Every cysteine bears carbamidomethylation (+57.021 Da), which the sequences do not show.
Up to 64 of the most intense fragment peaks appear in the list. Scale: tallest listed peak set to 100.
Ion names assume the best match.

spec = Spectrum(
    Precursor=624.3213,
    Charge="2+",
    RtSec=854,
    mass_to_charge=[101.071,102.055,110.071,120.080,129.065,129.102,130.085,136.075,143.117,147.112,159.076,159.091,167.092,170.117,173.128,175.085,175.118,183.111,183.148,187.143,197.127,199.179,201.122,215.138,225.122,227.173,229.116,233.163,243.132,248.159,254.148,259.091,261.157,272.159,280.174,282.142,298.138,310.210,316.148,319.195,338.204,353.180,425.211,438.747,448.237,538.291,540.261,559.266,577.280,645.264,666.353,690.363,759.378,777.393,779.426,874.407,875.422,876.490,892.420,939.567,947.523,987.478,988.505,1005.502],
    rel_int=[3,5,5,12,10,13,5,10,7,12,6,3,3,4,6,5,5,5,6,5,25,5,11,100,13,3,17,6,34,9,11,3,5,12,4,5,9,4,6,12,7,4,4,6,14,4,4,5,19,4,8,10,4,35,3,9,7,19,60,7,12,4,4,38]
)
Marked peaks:
- 147.11: y(1)+
- 248.16: y(2)+
- 319.20: y(3)+
- 448.24: y(4)+
- 577.28: y(5)+
- 690.36: y(6)+
- 777.39: y(7)+
- 892.42: y(8)+
- 1005.50: y(9)+
- 243.13: b(2)+
- 129.10: y(1)-H2O+
- 130.09: y(1)-NH3+
- 559.27: y(5)-H2O+
- 759.38: y(7)-H2O+
- 874.41: y(8)-H2O+
- 225.12: b(2)-H2O+
- 338.20: b(3)-H2O+
- 540.26: b(5)-H2O+
- 102.06: a(1)+
- 215.14: a(2)+
- 173.13: int(SL-CO)
- 183.11: int(SL-H2O)
- 199.18: int(II-CO)
- 201.12: int(SL)
- 227.17: int(II)
- 229.12: int(ID)
- 259.09: int(EE)
- 298.14: int(IDS-H2O)
- 316.15: int(IDS)
Plausible peptides:
1. EIIDSLEEATK	99%
Formula: C53H90N12O22 | Calculated monoisotopic mass: 1246.6293 Da | Mass error: -1.0 ppm | Intensity explained: 66% | Cleavages seen: 9 of 10 | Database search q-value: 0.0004 | From protein: Argonaut-like protein (agnB, Q54G64) | Protein positions: 709-719 | Observed mass: 1246.628 Da | Order not fixed by the main ion series: E1-I2

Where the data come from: The study's record names Dictyostelium discoideum and Salmonella enterica subsp. enterica serovar Typhimurium str. 14028S. The sample: fraction: gel slice 3. The enzyme used for digestion was trypsin. Precursors were fragmented using HCD; instrument: Q Exactive.